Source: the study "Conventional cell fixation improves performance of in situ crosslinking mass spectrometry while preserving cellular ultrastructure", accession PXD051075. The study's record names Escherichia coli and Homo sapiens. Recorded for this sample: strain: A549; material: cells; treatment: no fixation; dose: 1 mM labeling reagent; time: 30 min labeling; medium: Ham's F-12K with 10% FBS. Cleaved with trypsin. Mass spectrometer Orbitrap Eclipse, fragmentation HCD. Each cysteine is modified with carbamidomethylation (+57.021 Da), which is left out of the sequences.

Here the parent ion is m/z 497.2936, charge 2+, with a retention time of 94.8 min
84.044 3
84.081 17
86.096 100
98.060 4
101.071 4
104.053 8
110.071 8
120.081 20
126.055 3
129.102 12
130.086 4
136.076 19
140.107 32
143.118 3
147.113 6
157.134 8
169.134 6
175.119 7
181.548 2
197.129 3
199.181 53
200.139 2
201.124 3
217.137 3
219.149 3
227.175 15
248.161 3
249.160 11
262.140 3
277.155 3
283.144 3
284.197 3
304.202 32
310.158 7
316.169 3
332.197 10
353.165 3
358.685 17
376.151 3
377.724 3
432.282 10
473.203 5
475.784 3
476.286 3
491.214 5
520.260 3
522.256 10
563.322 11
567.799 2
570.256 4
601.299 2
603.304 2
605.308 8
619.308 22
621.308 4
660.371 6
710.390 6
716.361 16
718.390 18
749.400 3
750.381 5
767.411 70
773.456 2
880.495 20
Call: ILGFMK[+56.0262]TK - probable, 90%
Mods: propionylation on K6 | Share of listed intensity explained: 54% | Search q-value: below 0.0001 | Protein's organism: Homo sapiens | Neutral mass: 992.573 Da | Order not shown by the fragments: none
Fragment annotation:
y1 147.113
y2 248.161
y3 432.282
y4 563.322
y5 710.390
y6 767.411
y7 880.495
b2 227.175
b3 284.197
y1-H2O 129.102
y1-NH3 130.086
y6-H2O 749.400
y6-NH3 750.381
a2 199.181
MK[+56.0262] internal 316.169
GFMK[+56.0262] internal 520.260
immonium K-NH3 84.081
immonium L/I 86.096
immonium M 104.053
immonium F 120.081